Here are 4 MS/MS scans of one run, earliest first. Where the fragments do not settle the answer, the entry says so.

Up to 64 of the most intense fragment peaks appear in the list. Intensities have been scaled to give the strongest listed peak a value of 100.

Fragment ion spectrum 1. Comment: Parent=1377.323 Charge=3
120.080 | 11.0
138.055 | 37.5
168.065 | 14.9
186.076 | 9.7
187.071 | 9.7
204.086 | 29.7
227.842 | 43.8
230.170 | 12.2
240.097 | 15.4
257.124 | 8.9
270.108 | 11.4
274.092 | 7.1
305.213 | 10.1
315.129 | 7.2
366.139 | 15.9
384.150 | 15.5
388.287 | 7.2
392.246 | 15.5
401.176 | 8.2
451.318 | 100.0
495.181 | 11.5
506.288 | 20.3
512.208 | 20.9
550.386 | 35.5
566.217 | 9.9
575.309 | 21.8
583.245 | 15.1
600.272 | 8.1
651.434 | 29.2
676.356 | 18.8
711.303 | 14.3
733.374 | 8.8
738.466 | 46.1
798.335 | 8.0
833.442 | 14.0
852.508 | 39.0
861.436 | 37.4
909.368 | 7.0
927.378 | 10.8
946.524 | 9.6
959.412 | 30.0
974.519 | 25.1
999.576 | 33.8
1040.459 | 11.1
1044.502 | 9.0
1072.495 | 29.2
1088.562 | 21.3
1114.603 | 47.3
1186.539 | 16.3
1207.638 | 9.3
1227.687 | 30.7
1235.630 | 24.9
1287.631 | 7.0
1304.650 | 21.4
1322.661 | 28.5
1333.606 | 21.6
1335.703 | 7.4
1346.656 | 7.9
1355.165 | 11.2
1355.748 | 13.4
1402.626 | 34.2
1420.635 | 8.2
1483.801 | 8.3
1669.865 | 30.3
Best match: [TMTpro]-SNS[Phospho]TGQINFSPGDNQAQSEIGEQQLDFNSTVK[TMTpro] with an M+1 precursor (70%); alternatively [TMTpro]-SNS[Phospho]TGQINFSPGDN[Deamidated]QAQSEIGEQQLDFNSTVK[TMTpro] (10%); alternatively [TMTpro]-SNST[Phospho]GQINFSPGDNQAQSEIGEQQLDFNSTVK[TMTpro] with an M+1 precursor (10%)
Fragment matches for the leading candidate:
120.080 | 11.0 [F immonium]
138.055 | 37.5 [?]
168.065 | 14.9 [?]
186.076 | 9.7 [?]
187.071 | 9.7 [GE internal]
204.086 | 29.7 [?]
227.842 | 43.8 [?]
230.170 | 12.2 [?]
240.097 | 15.4 [?]
257.124 | 8.9 [QQ internal]
270.108 | 11.4 [PGD internal]
274.092 | 7.1 [?]
305.213 | 10.1 [tag ion]
315.129 | 7.2 [GEQ internal]
366.139 | 15.9 [?]
384.150 | 15.5 [PGDN internal]
388.287 | 7.2 [?]
392.246 | 15.5 [b1]
401.176 | 8.2 [?]
451.318 | 100.0 [y1]
495.181 | 11.5 [?]
506.288 | 20.3 [b2]
512.208 | 20.9 [PGDNQ internal]
550.386 | 35.5 [y2]
566.217 | 9.9 [?]
575.309 | 21.8 [b3-H3PO4]
583.245 | 15.1 [PGDNQA internal]
600.272 | 8.1 [?]
651.434 | 29.2 [y3]
676.356 | 18.8 [b4-H3PO4]
711.303 | 14.3 [?]
733.374 | 8.8 [b5-H3PO4]
738.466 | 46.1 [y4]
798.335 | 8.0 [?]
833.442 | 14.0 [?]
852.508 | 39.0 [y5]
861.436 | 37.4 [b6-H3PO4]
909.368 | 7.0 [?]
927.378 | 10.8 [?]
946.524 | 9.6 [?]
959.412 | 30.0 [b6]
974.519 | 25.1 [b7-H3PO4]
999.576 | 33.8 [y6]
1040.459 | 11.1 [?]
1044.502 | 9.0 [a7]
1072.495 | 29.2 [b7]
1088.562 | 21.3 [b8-H3PO4]
1114.603 | 47.3 [y7]
1186.539 | 16.3 [b8]
1207.638 | 9.3 [?]
1227.687 | 30.7 [y8]
1235.630 | 24.9 [b9-H3PO4]
1287.631 | 7.0 [?]
1304.650 | 21.4 [?]
1322.661 | 28.5 [b10-H3PO4]
1333.606 | 21.6 [b9]
1335.703 | 7.4 [?]
1346.656 | 7.9 [y22-NH3^2+]
1355.165 | 11.2 [y22^2+]
1355.748 | 13.4 [y9]
1402.626 | 34.2 [b10-H2O]
1420.635 | 8.2 [b10]
1483.801 | 8.3 [y10]
1669.865 | 30.3 [y12]

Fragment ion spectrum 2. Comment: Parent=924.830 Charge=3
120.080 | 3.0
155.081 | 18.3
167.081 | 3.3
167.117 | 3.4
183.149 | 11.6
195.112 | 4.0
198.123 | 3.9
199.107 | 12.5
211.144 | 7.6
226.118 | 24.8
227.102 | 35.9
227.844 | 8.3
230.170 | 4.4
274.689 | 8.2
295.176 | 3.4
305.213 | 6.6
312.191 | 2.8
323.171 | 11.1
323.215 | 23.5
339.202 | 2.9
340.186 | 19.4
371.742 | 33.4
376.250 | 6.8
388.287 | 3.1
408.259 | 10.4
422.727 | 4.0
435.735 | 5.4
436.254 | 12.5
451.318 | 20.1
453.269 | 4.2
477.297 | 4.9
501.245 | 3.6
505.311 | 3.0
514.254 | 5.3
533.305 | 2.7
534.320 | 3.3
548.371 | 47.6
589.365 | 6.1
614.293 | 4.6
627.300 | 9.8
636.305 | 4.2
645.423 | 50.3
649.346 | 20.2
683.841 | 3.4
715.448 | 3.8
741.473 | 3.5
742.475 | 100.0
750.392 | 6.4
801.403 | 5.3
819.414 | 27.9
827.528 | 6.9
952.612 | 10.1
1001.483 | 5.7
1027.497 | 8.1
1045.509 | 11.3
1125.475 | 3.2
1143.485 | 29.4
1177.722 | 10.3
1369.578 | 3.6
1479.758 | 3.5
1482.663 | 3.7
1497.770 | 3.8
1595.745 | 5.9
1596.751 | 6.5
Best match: [TMTpro]-ATGDTS[Phospho]PEPELLPGAPLPPPK[TMTpro] (99%)
Fragment matches:
120.080 | 3.0 [?]
155.081 | 18.3 [PG internal]
167.081 | 3.3 [?]
167.117 | 3.4 [PP-CO internal]
183.149 | 11.6 [LP-CO internal]
195.112 | 4.0 [PP internal]
198.123 | 3.9 [?]
199.107 | 12.5 [PE-CO internal]
211.144 | 7.6 [LP internal]
226.118 | 24.8 [PGA internal]
227.102 | 35.9 [PE internal]
227.844 | 8.3 [?]
230.170 | 4.4 [?]
274.689 | 8.2 [y2^2+]
295.176 | 3.4 [?]
305.213 | 6.6 [tag ion]
312.191 | 2.8 [?]
323.171 | 11.1 [PGAP internal]
323.215 | 23.5 [y3^2+]
339.202 | 2.9 [LPGA internal]
340.186 | 19.4 [PEL internal]
371.742 | 33.4 [y4^2+]
376.250 | 6.8 [b1]
388.287 | 3.1 [?]
408.259 | 10.4 [?]
422.727 | 4.0 [?]
435.735 | 5.4 [?]
436.254 | 12.5 [PGAPL internal]
451.318 | 20.1 [y1]
453.269 | 4.2 [PELL internal]
477.297 | 4.9 [b2]
501.245 | 3.6 [?]
505.311 | 3.0 [?]
514.254 | 5.3 [?]
533.305 | 2.7 [PGAPLP internal]
534.320 | 3.3 [b3]
548.371 | 47.6 [y2]
589.365 | 6.1 [y9^2+]
614.293 | 4.6 [?]
627.300 | 9.8 [?]
636.305 | 4.2 [?]
645.423 | 50.3 [y3]
649.346 | 20.2 [b4]
683.841 | 3.4 [?]
715.448 | 3.8 [?]
741.473 | 3.5 [?]
742.475 | 100.0 [y4]
750.392 | 6.4 [b5]
801.403 | 5.3 [?]
819.414 | 27.9 [b6-H3PO4]
827.528 | 6.9 [?]
952.612 | 10.1 [y6]
1001.483 | 5.7 [?]
1027.497 | 8.1 [?]
1045.509 | 11.3 [b8-H3PO4]
1125.475 | 3.2 [b8-H2O]
1143.485 | 29.4 [b8]
1177.722 | 10.3 [y9]
1369.578 | 3.6 [b10]
1479.758 | 3.5 [?]
1482.663 | 3.7 [b11]
1497.770 | 3.8 [b12-H3PO4]
1595.745 | 5.9 [b12]
1596.751 | 6.5 [b12 M+1]

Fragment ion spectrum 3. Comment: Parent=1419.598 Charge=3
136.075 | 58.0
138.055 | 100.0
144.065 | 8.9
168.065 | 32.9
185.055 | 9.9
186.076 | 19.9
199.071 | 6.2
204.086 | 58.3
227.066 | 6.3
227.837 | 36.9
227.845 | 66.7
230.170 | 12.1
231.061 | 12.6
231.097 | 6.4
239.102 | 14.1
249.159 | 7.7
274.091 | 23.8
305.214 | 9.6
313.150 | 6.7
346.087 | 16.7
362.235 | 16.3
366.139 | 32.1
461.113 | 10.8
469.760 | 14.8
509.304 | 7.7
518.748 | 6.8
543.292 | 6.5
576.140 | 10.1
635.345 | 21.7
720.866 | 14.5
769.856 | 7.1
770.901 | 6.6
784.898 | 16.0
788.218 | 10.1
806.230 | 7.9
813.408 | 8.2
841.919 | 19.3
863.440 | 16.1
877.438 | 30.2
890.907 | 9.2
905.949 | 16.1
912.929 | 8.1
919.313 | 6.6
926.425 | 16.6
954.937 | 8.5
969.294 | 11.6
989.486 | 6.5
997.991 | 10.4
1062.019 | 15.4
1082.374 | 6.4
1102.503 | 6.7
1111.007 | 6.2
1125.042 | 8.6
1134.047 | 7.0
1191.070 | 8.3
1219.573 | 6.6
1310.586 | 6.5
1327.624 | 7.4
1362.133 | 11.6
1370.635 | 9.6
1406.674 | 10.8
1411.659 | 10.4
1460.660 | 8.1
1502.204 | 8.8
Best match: [TMTpro]-GFGS[Phospho]FRFPSGNQGGAGPSQGSGGGTGGSVYTEDN[Deamidated]DDDLYG (75%); alternatively [TMTpro]-GFGS[Phospho]FRFPSGNQGGAGPSQGSGGGTGGSVYTEDNDDDLYG with an M+1 precursor (15%)
A deamidated peptide is hard to tell from a heavier isotope of the unmodified one.
Fragment matches for the leading candidate:
136.075 | 58.0 [Y immonium]
138.055 | 100.0 [?]
144.065 | 8.9 [?]
168.065 | 32.9 [?]
185.055 | 9.9 [?]
186.076 | 19.9 [?]
199.071 | 6.2 [?]
204.086 | 58.3 [?]
227.066 | 6.3 [?]
227.837 | 36.9 [?]
227.845 | 66.7 [?]
230.170 | 12.1 [?]
231.061 | 12.6 [?]
231.097 | 6.4 [?]
239.102 | 14.1 [y2]
249.159 | 7.7 [?]
274.091 | 23.8 [?]
305.214 | 9.6 [tag ion]
313.150 | 6.7 [PSQ internal]
346.087 | 16.7 [DN[Deamidated]D internal]
362.235 | 16.3 [b1]
366.139 | 32.1 [?]
461.113 | 10.8 [DN[Deamidated]DD internal]
469.760 | 14.8 [b6-H3PO4^2+]
509.304 | 7.7 [b2]
518.748 | 6.8 [b6^2+]
543.292 | 6.5 [b7-H3PO4^2+]
576.140 | 10.1 [?]
635.345 | 21.7 [b4-H3PO4]
720.866 | 14.5 [b11-H3PO4^2+]
769.856 | 7.1 [b11^2+]
770.901 | 6.6 [?]
784.898 | 16.0 [b12-H3PO4^2+]
788.218 | 10.1 [?]
806.230 | 7.9 [?]
813.408 | 8.2 [b13-H3PO4^2+]
841.919 | 19.3 [b14-H3PO4^2+]
863.440 | 16.1 [?]
877.438 | 30.2 [b15-H3PO4^2+]
890.907 | 9.2 [b14^2+]
905.949 | 16.1 [b16-H3PO4^2+]
912.929 | 8.1 [?]
919.313 | 6.6 [?]
926.425 | 16.6 [b15^2+]
954.937 | 8.5 [b16^2+]
969.294 | 11.6 [?]
989.486 | 6.5 [?]
997.991 | 10.4 [b18-H3PO4^2+]
1062.019 | 15.4 [b19-H3PO4^2+]
1082.374 | 6.4 [?]
1102.503 | 6.7 [b19-NH3^2+]
1111.007 | 6.2 [b19^2+]
1125.042 | 8.6 [?]
1134.047 | 7.0 [b21-H3PO4^2+]
1191.070 | 8.3 [b23-H3PO4^2+]
1219.573 | 6.6 [b24-H3PO4^2+]
1310.586 | 6.5 [b25-NH3^2+]
1327.624 | 7.4 [?]
1362.133 | 11.6 [?]
1370.635 | 9.6 [b28-H3PO4^2+]
1406.674 | 10.8 [?]
1411.659 | 10.4 [?]
1460.660 | 8.1 [b29-NH3^2+]
1502.204 | 8.8 [?]

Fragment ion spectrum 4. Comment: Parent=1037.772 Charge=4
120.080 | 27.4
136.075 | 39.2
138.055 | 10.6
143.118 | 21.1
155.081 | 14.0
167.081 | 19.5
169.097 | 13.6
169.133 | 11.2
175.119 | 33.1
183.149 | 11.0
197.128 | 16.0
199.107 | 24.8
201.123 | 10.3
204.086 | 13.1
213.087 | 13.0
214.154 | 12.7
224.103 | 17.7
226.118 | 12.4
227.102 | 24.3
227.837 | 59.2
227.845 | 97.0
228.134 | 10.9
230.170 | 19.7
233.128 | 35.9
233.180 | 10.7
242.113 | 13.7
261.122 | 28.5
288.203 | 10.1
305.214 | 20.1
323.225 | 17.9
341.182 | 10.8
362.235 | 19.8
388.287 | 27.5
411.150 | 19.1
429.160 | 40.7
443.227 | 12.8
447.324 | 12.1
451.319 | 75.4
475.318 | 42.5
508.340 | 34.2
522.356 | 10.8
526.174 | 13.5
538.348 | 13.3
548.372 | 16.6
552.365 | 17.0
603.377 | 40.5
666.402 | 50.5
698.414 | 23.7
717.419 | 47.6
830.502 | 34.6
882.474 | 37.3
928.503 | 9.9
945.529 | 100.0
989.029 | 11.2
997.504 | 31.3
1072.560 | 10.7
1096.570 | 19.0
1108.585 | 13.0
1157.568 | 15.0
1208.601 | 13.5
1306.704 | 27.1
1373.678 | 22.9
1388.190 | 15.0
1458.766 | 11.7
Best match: [TMTpro]-GIQNIDPESDPYVTPGSVLGGTATS[Phospho]PIVDTDHQLLR with an M+1 precursor (60%); alternatively [TMTpro]-GIQNIDPESDPYVTPGS[Phospho]VLGGTATSPIVDTDHQLLR with an M+1 precursor (10%); alternatively [TMTpro]-GIQNIDPESDPYVTPGSVLGGT[Phospho]ATSPIVDTDHQLLR with an M+1 precursor (5%); alternatively [TMTpro]-GIQNIDPESDPYVTPGSVLGGTAT[Phospho]SPIVDTDHQLLR with an M+1 precursor (5%)
Too few site-determining ions to place the modification firmly.
Fragment matches for the leading candidate:
120.080 | 27.4 [?]
136.075 | 39.2 [Y immonium]
138.055 | 10.6 [?]
143.118 | 21.1 [?]
155.081 | 14.0 [?]
167.081 | 19.5 [?]
169.097 | 13.6 [?]
169.133 | 11.2 [?]
175.119 | 33.1 [y1]
183.149 | 11.0 [?]
197.128 | 16.0 [?]
199.107 | 24.8 [?]
201.123 | 10.3 [?]
204.086 | 13.1 [?]
213.087 | 13.0 [?]
214.154 | 12.7 [?]
224.103 | 17.7 [PGS-H2O internal]
226.118 | 12.4 [?]
227.102 | 24.3 [?]
227.837 | 59.2 [?]
227.845 | 97.0 [?]
228.134 | 10.9 [LGG internal]
230.170 | 19.7 [?]
233.128 | 35.9 [?]
233.180 | 10.7 [?]
242.113 | 13.7 [PGS internal]
261.122 | 28.5 [?]
288.203 | 10.1 [y2]
305.214 | 20.1 [tag ion]
323.225 | 17.9 [?]
341.182 | 10.8 [PGSV internal]
362.235 | 19.8 [b1]
388.287 | 27.5 [?]
411.150 | 19.1 [?]
429.160 | 40.7 [DPES internal]
443.227 | 12.8 [?]
447.324 | 12.1 [a2]
451.319 | 75.4 [?]
475.318 | 42.5 [b2]
508.340 | 34.2 [?]
522.356 | 10.8 [?]
526.174 | 13.5 [?]
538.348 | 13.3 [?]
548.372 | 16.6 [?]
552.365 | 17.0 [?]
603.377 | 40.5 [b3]
666.402 | 50.5 [y5]
698.414 | 23.7 [?]
717.419 | 47.6 [b4]
830.502 | 34.6 [b5]
882.474 | 37.3 [y7]
928.503 | 9.9 [b6-NH3]
945.529 | 100.0 [b6]
989.029 | 11.2 [?]
997.504 | 31.3 [y8]
1072.560 | 10.7 [?]
1096.570 | 19.0 [y9]
1108.585 | 13.0 [y22-H3PO4^2+]
1157.568 | 15.0 [y22^2+]
1208.601 | 13.5 [?]
1306.704 | 27.1 [y11]
1373.678 | 22.9 [b10]
1388.190 | 15.0 [?]
1458.766 | 11.7 [?]

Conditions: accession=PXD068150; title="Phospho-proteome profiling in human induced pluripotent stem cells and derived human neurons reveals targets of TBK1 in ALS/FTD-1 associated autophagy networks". Organism: Homo sapiens. Sample conditions: method: TMTpro 18-plex, Orbitrap HCD MS2. Protease: trypsin. Fragmentation = HCD.